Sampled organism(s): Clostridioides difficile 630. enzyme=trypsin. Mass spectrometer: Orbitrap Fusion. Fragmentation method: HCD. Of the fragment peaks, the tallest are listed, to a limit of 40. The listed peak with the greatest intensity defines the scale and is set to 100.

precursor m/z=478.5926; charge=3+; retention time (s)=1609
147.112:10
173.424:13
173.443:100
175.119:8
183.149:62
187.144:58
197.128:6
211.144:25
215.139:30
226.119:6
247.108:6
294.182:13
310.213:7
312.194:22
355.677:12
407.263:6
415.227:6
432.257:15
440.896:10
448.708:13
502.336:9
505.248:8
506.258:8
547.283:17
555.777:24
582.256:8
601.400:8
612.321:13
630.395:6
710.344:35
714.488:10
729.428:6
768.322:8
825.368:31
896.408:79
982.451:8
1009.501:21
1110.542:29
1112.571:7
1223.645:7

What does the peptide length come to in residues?
The peptide is 12 residues long.

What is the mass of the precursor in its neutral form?
1432.756 Da. Working: subtract the proton mass 1.00728 from the m/z, then multiply by 3.

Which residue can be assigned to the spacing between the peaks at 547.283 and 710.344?
The match is tyrosine (Y): gap 163.061, residue mass 163.063.

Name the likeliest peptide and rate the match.
1) IPLTIADYDREK	99%

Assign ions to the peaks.
y1 147.112; y3 432.257; y4 547.283; y5 710.344; y5++ 355.677; y6 825.368; y7 896.408; y7++ 448.708; y8 1009.501; y8++ 505.248; y9 1110.542; y9++ 555.777; y10 1223.645; y10++ 612.321; y11+++ 440.896; b2 211.144; y3-NH3 415.227; b4-H2O 407.263; a2 183.149; int(LT-CO) 187.144; int(LT-H2O) 197.128; int(LT) 215.139; int(PLT-H2O) 294.182; int(PLT) 312.194